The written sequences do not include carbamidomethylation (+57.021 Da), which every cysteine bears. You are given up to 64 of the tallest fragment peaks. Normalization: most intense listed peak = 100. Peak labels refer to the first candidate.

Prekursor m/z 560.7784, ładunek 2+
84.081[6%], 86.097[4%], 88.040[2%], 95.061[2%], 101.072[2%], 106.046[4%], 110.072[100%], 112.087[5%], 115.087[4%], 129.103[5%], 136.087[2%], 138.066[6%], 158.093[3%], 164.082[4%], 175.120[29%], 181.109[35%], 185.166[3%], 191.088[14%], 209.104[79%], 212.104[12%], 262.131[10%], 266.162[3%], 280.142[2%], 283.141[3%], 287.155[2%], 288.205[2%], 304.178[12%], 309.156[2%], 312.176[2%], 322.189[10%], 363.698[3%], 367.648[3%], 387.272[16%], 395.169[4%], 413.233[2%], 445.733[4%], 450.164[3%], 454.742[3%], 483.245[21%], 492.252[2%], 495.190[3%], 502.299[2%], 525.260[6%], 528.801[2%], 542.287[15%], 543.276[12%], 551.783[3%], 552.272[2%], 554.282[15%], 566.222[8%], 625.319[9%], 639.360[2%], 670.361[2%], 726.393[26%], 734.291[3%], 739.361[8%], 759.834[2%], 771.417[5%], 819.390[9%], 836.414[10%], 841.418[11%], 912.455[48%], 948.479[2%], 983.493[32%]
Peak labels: {"110.072": "Imm-H", "209.104": "b2", "912.455": "y8", "181.109": "a2", "983.493": "y9", "175.120": "y1", "726.393": "y6", "483.245": "y9-H2O^2", "387.272": "y3", "841.418": "y7", "262.131": "b3-H2O", "112.087": "Imm-R-NH3", "395.169": "b4", "86.097": "Imm-L/I", "734.291": "b7", "363.698": "y6^2", "367.648": "b7^2", "158.093": "y1-NH3", "288.205": "y2", "639.360": "y5", "502.299": "y4", "280.142": "b3", "492.252": "y9^2", "552.272": "precursor-NH3^2", "88.040": "Imm-D"}
Candidates:
1. HAADSHDVIR - almost certain
PTMs: none
Formula: C46H73N17O16
Calculated monoisotopic mass: 1119.5421 Da
Error: +0.1 ppm
Backbone bonds with an ion: 9 of 9
From protein: UvrABC system protein A (uvrA2, A0ABY3Z1G7)
Position in protein: 15-24
Organism: Streptomyces rimosus
Residues whose order the peaks leave open: none

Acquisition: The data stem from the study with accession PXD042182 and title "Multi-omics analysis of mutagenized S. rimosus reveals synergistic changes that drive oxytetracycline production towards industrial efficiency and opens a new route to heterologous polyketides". The sample material stems from Streptomyces rimosus subsp. rimosus. Sample conditions: material: cells. The protein sample was treated with trypsin for digestion. Acquisition instrument: Q Exactive HF. Fragments with a clear isotope pattern were recalculated as singly charged ions.